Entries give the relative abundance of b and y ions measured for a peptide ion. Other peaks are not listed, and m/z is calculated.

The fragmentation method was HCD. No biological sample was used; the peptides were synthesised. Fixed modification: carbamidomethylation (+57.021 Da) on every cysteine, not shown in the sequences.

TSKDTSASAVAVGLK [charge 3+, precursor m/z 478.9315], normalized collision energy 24
147.113  55 (y1+), 189.087  58 (b2+), 244.166  13 (y5++), 260.197  33 (y2+), 293.700  142 (y6++), 310.648  36 (b6++),
317.182  12 (b3+), 317.218  171 (y3+), 329.218  49 (y7++), 346.167  68 (b7++), 372.734  122 (y8++), 389.682  145 (b8++),
408.253  19 (y9++), 416.287  281 (y4+), 425.201  114 (b9++), 432.209  29 (b4+), 474.735  77 (b10++), 487.324  978 (y5+),
510.254  31 (b11++), 533.257  30 (b5+), 586.392  999 (y6+), 620.289  177 (b6+), 623.854  63 (y13++), 657.429  472 (y7+),
667.370  63 (y14++), 691.326  264 (b7+), 744.461  505 (y8+), 778.358  147 (b8+), 815.499  59 (y9+), 849.395  310 (b9+),
948.463  20 (b10+), 1019.500  18 (b11+)

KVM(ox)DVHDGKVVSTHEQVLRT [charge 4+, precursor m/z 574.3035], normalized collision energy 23
120.066  457 (y1+), 276.167  45 (y2+), 363.684  116 (b6++), 389.251  58 (y3+), 421.197  203 (b7++), 441.743  54 (y7++),
449.708  101 (b8++), 485.276  546 (y13+++), 488.319  58 (y4+), 490.233  396 (b4+), 513.755  209 (b9++), 517.265  285 (b14+++),
523.618  141 (y14+++), 535.783  113 (y9++), 560.279  371 (b15+++), 563.290  325 (b10++), 569.304  295 (y15+++), 585.317  258 (y10++),
602.327  999 (y16+++), 616.378  161 (y5+), 634.852  277 (y11++), 689.681  203 (y18+++), 706.864  62 (b13++), 722.704  288 (y19+++),
726.360  71 (b6+), 727.410  172 (y13++), 745.420  178 (y6+), 775.393  78 (b14++), 784.923  59 (y14++), 841.387  180 (b7+)

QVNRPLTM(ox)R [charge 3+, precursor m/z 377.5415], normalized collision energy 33
175.119  999 (y1+), 212.105  217 (y3++), 317.173  76 (y5++), 322.154  250 (y2+), 342.177  172 (b3+), 354.711  185 (b6++),
395.224  311 (y6++), 423.202  928 (y3+), 452.245  907 (y7++), 501.779  282 (y8++), 536.286  364 (y4+), 633.339  416 (y5+),
708.415  80 (b6+)

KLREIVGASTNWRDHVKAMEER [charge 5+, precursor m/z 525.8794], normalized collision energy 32
175.119  782 (y1+), 242.186  48 (b2+), 264.169  93 (b4++), 304.162  499 (y2+), 318.145  36 (y5++), 320.711  196 (b5++),
370.245  239 (b6++), 382.192  377 (y6++), 398.287  34 (b3+), 431.726  120 (y7++), 433.204  170 (y3+), 434.274  54 (b8++),
477.790  35 (b9++), 486.242  84 (y11+++), 500.256  353 (y8++), 504.620  141 (b13+++), 542.962  107 (b14+++), 557.939  89 (y13+++),
564.245  350 (y4+), 586.950  314 (y14+++), 588.648  152 (b15+++), 610.629  144 (y15+++), 621.671  94 (b16+++), 629.636  999 (y16+++),
635.282  901 (y5+), 635.820  41 (y10++), 662.659  170 (y17+++), 728.859  73 (y11++), 743.367  77 (y19+++), 763.377  317 (y6+),
785.881  63 (y12++), 813.939  68 (b14++), 836.405  92 (y13++), 879.921  111 (y14++), 882.469  120 (b15++)

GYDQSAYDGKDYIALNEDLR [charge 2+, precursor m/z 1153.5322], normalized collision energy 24
175.119  114 (y1+), 288.203  999 (y2+), 336.119  43 (b3+), 403.230  111 (y3+), 532.273  58 (y4+), 622.247  104 (b6+),
646.315  341 (y5+), 759.400  215 (y6+), 785.310  169 (b7+), 830.437  469 (y7+), 878.431  38 (y15++), 900.337  303 (b8+),
921.947  175 (y16++), 943.521  174 (y8+), 985.976  531 (y17++), 1043.490  227 (y18++), 1085.453  124 (b10+), 1106.584  354 (y9+),
1125.021  60 (y19++), 1200.480  243 (b11+), 1221.611  283 (y10+), 1349.706  44 (y11+), 1363.544  112 (b12+), 1406.727  652 (y12+),
1476.628  225 (b13+), 1521.754  271 (y13+), 1547.665  47 (b14+), 1660.749  58 (b15+), 1684.818  147 (y14+), 1755.855  116 (y15+)

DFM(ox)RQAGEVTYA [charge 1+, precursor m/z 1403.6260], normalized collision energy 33
263.103  341 (b2+), 354.166  245 (y3+), 566.239  582 (b4+), 838.394  255 (y8+), 951.399  377 (b8+), 994.495  999 (y9+),
1288.599  731 (y11+)

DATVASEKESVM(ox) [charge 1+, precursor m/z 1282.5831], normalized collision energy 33
166.053  140 (y1+), 187.071  88 (b2+), 265.122  82 (y2+), 288.119  644 (b3+), 352.154  58 (y3+), 387.187  520 (b4+),
458.225  449 (b5+), 609.291  506 (y5+), 674.299  173 (b7+), 738.334  122 (y6+), 802.394  119 (b8+), 825.366  184 (y7+),
896.403  149 (y8+), 931.437  999 (b9+), 1018.469  470 (b10+), 1117.537  183 (b11+)

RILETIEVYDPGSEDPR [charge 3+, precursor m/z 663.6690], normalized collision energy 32
175.119  75 (y1+), 272.172  999 (y2+), 363.729  13 (b6++), 379.177  87 (y7++), 383.277  8 (b3+), 387.199  9 (y3+),
512.319  36 (b4+), 516.241  10 (y4+), 603.273  36 (y5+), 613.367  155 (b5+), 660.295  63 (y6+), 726.451  159 (b6+),
739.344  9 (y13++), 757.348  603 (y7+), 855.493  610 (b7+), 872.374  126 (y8+), 954.562  254 (b8+), 1035.438  85 (y9+),
1117.625  42 (b9+), 1134.506  13 (y10+), 1232.652  174 (b10+)

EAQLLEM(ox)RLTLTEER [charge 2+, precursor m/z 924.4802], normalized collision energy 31
175.119  785 (y1+), 304.162  999 (y2+), 329.146  385 (b3+), 442.230  203 (b4+), 534.252  149 (y4+), 555.314  59 (b5+),
582.806  300 (y9++), 647.327  69 (y10++), 647.336  69 (y5+), 748.384  176 (y6+), 824.440  64 (y13++), 859.959  418 (y14++),
861.468  159 (y7+), 1544.799  95 (b13+)